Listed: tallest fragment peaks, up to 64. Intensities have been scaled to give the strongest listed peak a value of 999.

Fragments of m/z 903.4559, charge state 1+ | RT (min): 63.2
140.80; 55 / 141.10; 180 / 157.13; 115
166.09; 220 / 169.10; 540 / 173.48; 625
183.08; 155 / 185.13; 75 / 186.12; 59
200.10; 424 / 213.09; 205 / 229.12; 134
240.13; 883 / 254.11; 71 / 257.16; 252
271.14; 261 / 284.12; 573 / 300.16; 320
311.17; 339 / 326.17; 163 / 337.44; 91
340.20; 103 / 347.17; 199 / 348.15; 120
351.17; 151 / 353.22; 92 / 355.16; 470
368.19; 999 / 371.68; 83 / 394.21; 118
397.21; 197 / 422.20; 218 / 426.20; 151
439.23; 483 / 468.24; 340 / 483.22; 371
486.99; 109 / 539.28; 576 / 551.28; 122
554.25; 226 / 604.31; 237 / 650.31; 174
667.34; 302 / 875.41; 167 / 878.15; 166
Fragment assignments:
y1 +F	166.09
y6	604.31
b2 +AL	185.13
b3 +D	300.16
b4 +P	397.21
b5 +A	468.24
b6 +A	539.28
b7 +Q	667.34
y3-18	347.17
b7-17	650.31
a2	157.13
int(PAA)	240.13
int(AAQ)	271.14
int(DPA)	284.12
int(LDP)	326.17
int(DPAA)	355.16
int(PAAQ)	368.19
int(PAAQA)	439.23
Peptide call: ALDPAAQAF
Posterior probability: 99%
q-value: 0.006; Taxon: Homo sapiens; Observed mass: 902.449 Da; Residues the ladder does not order: A1-L2

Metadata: The sample was taken from Homo sapiens. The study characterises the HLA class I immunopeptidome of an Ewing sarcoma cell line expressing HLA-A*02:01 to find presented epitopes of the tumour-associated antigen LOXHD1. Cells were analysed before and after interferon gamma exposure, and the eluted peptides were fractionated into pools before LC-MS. Conditions of this sample: run type: fraction series; strain: SK-N-MC expressing HLA-A*02:01; material: cells; health: Ewing sarcoma; treatment: untreated; extract: HLA class I peptides (bb7.2 immunoprecipitation); fraction: 8. Protease treatment was omitted before the peptides were measured. Acquired on Orbitrap Fusion.